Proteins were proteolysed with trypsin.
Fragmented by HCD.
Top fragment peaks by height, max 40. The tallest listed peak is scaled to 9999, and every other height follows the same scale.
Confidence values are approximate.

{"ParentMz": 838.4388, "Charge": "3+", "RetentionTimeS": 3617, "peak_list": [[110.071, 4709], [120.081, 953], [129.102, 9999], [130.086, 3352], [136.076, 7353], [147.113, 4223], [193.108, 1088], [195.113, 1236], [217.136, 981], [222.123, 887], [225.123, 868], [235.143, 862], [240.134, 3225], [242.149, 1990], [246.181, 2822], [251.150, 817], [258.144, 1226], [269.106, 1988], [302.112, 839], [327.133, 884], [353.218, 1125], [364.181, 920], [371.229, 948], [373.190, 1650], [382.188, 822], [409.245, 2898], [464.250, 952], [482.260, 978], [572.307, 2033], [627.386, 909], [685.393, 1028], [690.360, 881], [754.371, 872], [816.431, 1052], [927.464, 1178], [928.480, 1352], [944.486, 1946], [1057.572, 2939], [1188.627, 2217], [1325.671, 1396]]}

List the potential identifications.
KELQKWDFIHMIQMLYYVK (confidence 99%)

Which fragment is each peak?
110.071 = imm. H; 120.081 = imm. F; 129.102 = y1-H2O; 130.086 = y1-NH3; 136.076 = imm. Y; 147.113 = y1; 240.134 = b2-H2O; 242.149 = internal LQ; 246.181 = y2; 251.150 = internal IH; 258.144 = b2; 269.106 = internal HM; 302.112 = internal WD; 327.133 = internal YY; 353.218 = b3-H2O; 371.229 = b3; 373.190 = internal MIQ; 382.188 = internal IHM; 409.245 = y3; 482.260 = b4-NH3; 572.307 = y4; 627.386 = b5; 685.393 = y5; 816.431 = y6; 927.464 = y7-NH3; 928.480 = b7; 944.486 = y7; 1057.572 = y8; 1325.671 = y10